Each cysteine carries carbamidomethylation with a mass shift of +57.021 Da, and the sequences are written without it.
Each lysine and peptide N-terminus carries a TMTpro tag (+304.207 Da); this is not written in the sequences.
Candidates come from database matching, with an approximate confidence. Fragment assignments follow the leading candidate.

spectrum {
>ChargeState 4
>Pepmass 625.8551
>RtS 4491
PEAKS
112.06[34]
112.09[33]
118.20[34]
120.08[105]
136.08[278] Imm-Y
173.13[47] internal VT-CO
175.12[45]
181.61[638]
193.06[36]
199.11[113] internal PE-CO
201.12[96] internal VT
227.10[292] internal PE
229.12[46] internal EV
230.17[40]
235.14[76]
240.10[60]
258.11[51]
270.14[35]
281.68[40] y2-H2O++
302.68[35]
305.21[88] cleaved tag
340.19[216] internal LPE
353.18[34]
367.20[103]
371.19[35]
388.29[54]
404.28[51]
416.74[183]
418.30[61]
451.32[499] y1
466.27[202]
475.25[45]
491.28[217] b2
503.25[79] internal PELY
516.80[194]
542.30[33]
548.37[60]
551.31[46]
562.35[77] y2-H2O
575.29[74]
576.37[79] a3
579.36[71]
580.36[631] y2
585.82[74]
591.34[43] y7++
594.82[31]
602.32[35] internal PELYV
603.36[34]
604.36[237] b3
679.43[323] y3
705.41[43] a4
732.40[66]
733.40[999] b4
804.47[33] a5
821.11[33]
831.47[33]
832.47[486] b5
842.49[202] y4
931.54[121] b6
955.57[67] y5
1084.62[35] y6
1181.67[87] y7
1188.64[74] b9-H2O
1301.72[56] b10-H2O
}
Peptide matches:
1. GEIEVVTSSLPELYVEK (confident, 99%)
Precursor mass error: -2.2 ppm | Protein: Periodic tryptophan protein 2 homolog (PWP2, Q15269) | Organism: Homo sapiens

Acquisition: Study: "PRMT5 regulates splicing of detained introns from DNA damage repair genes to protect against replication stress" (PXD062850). The sample comes from Homo sapiens. Conditions of this sample: material: Merkel cell carcinoma cells. Peptides were produced with trypsin as the protease. Instrument used: Orbitrap Eclipse. Fragmentation used: HCD.